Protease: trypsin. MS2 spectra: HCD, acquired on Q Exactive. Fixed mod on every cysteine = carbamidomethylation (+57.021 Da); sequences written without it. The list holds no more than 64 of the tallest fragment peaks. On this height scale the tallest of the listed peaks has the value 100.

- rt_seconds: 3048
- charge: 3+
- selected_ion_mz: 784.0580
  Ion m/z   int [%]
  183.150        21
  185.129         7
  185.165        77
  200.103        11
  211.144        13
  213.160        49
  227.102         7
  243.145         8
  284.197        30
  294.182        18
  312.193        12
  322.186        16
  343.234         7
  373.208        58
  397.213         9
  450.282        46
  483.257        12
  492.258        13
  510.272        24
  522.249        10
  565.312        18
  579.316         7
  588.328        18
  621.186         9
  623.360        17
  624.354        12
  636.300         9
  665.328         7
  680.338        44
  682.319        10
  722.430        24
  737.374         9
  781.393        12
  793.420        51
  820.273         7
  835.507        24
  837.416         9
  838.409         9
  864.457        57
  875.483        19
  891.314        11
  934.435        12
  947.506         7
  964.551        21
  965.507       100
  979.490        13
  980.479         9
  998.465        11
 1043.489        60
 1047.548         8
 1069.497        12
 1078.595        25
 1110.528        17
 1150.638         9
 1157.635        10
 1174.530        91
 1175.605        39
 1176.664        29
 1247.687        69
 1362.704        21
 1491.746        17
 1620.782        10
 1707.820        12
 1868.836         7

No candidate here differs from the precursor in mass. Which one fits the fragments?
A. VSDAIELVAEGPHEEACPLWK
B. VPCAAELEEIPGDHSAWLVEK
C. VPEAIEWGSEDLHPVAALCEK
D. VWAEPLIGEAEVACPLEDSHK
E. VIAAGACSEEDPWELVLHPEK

Best fit: E
Matching the b and y ions to the spectrum gives 0 for A, 0 for B, 1 for C, 0 for D and 18 for E.

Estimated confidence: 90%
Peak identities: 185.165 is a2 | 1247.687 is y10 | 373.208 is y3 | 213.160 is b2 | 284.197 is b3 | 510.272 is y4 | 835.507 is y7 | 722.430 is y6 | 1362.704 is y11 | 964.551 is y8 | 1491.746 is y12 | 623.360 is y5 | 492.258 is y4-H2O | 1069.497 is y19^2 | 624.354 is y10^2 | 1707.820 is y14 | 934.435 is y15^2 | 998.465 is y17^2 | 200.103 is internal AAG | 1620.782 is y13 | 1150.638 is y9 | 737.374 is y12-H2O^2 | 980.479 is b18-H2O^2 | 947.506 is y8-NH3